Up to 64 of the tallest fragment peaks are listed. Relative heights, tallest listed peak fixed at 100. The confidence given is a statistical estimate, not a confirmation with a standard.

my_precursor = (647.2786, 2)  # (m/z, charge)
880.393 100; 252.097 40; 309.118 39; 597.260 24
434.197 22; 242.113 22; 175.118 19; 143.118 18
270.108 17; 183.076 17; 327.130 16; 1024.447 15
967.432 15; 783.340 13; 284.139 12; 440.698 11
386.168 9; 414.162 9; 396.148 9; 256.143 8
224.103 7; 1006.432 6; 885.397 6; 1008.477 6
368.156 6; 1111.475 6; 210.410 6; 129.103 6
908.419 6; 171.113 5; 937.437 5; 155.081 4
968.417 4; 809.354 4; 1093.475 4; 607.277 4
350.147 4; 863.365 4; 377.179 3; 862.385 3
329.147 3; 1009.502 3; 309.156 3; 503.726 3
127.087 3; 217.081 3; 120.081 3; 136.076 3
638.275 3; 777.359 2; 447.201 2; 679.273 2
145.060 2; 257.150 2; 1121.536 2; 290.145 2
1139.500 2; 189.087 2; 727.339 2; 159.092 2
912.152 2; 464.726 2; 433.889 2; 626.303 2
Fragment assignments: y1 +R (175.118), y2 +D (290.145), y3 +S (377.179), y4 +G (434.197), y5 +Y (597.260), y6 +W (783.340), y7 +P (880.393), y7²⁺ (440.698), y8 +S (967.432), y9 +G (1024.447), y10 +S (1111.475), b2 +[Formyl]-GP (183.076), b3 +S (270.108), b4 +G (327.130), b5 +S (414.162), y7-H2O (862.385), y7-NH3 (863.365), y9-H2O (1006.432), y9-H2O²⁺ (503.726), y10-H2O (1093.475), b3-H2O (252.097), b4-H2O (309.118), b5-H2O (396.148), b7-H2O (679.273), a2 (155.081), a3 (242.113), a5 (386.168), prec-H2O²⁺ (638.275), internal-SG (145.060), internal-PW-CO (256.143), internal-PW (284.139), internal-PSGS (329.147), internal-WY (350.147), internal-PWY (447.201), Y immonium (136.076), W immonium (159.092)
Leading candidate: [Formyl]-GPSGSPWYGSDR, 0.90
Elemental formula: C56H76N16O20; Theoretical neutral mass: 1292.5422 Da; Error: +0.4 ppm; Explained intensity: 80%; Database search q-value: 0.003; Precursor neutral mass: 1292.543 Da; Residues whose order the peaks leave open: G1-P2

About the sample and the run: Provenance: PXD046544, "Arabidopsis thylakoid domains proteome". Organism: Arabidopsis thaliana. Sample details: strain: Col-0; genotype: wild type; material: thylakoid grana fraction. Protease used: trypsin. Run on Q Exactive, fragmented with HCD.